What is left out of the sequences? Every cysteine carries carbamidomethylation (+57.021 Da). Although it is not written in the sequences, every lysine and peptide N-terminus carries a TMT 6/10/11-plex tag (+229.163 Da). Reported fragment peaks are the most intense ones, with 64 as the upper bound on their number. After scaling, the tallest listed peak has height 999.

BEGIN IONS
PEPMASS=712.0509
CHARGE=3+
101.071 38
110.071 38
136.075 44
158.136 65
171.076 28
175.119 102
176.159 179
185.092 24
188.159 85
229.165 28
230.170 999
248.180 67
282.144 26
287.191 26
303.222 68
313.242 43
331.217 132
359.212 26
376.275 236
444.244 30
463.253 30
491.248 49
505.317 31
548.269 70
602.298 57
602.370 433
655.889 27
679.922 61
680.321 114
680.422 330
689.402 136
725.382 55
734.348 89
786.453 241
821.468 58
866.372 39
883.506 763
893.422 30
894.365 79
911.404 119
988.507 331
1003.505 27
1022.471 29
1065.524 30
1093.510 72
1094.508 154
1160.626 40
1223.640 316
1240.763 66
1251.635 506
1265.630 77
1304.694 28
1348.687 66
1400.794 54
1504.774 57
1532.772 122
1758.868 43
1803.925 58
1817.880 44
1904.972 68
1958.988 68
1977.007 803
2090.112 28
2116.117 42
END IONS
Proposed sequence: TCGWCKPPSPEK (0.99)
Modifications: only the fixed ones; Molecular formula: C86[13C]12H155N20[15N]3O25S2; Monoisotopic mass: 2133.1320 Da; Precursor mass error: -0.5 ppm; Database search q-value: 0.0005; Protein match: ShKT domain-containing protein (NEMVEDRAFT_v1g246490, A7SP22); Position in protein: 85-96; Organism: Nematostella vectensis; Measured neutral mass: 2133.131 Da; Residues whose order the peaks leave open: none
Ion assignments: 230.17 = tag ion, 282.14 = internal PPS, 303.22 = a1, 331.22 = b1, 376.28 = y1, 463.25 = a2, 491.25 = b2, 505.32 = y2, 548.27 = b3, 602.37 = y3, 689.40 = y4, 734.35 = b4, 786.45 = y5, 883.51 = y6, 1223.64 = a6, 1240.76 = y7, 1251.64 = b6, 1348.69 = b7, 1400.79 = y8, 1504.77 = a9, 1532.77 = b9, 1758.87 = b11, 1803.93 = y11

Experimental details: Derived from Nematostella vectensis. Recorded for this sample: material: decellularized mesoglea (extracellular matrix). Enzyme used for proteolysis: trypsin. Spectra from Q Exactive.